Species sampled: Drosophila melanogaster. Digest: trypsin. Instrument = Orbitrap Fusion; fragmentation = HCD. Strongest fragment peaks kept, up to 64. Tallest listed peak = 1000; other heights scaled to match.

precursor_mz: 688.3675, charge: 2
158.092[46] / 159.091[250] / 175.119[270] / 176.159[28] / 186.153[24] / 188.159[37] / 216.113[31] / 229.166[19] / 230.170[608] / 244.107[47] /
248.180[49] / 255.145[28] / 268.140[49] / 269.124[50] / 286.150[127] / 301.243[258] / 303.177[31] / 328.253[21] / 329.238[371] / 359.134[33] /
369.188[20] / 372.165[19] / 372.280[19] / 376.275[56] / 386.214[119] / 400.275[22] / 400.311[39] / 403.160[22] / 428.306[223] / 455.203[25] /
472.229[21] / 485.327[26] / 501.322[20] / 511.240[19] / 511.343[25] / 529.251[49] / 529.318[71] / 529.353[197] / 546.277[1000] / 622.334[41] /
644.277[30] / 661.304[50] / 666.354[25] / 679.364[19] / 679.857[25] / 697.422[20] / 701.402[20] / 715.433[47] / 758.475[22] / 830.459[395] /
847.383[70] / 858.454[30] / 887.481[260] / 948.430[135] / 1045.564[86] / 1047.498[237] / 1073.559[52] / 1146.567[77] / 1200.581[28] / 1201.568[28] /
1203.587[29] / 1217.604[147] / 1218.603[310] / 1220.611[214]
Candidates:
1. (+229.16)-VVTWDGWQR | 0.99
Modifications: a TMT 6/10/11-plex tag on the N-terminus
Molecular formula: C61[13C]4H95N16[15N]O16
Theoretical neutral mass: 1374.7247 Da
Error: -3.1 ppm
Bond coverage: 8 of 8
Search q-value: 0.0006
Measured neutral mass: 1374.720 Da
Peak identities: y1-NH3 at 158.092 | imm. W at 159.091 | y1 at 175.119 | internal GW-CO at 216.113 | whole tag at 230.170 | internal GW at 244.107 | y2-NH3 at 286.150 | a1 at 301.243 | y2 at 303.177 | b1 at 329.238 | internal WDG at 359.134 | internal GWQ at 372.165 | a2 at 400.311 | internal TWD at 403.160 | b2 at 428.306 | y3-NH3 at 472.229 | b3-H2O at 511.343 | y4-NH3 at 529.251 | b3 at 529.353 | y4 at 546.277 | y5-NH3 at 644.277 | y5 at 661.304 | p-H2O 2+ at 679.364 | p-NH3 2+ at 679.857 | b4-H2O at 697.422 | b4 at 715.433 | b5 at 830.459 | y6 at 847.383 | b6 at 887.481 | y7 at 948.430 | a7 at 1045.564 | y8 at 1047.498 | b7 at 1073.559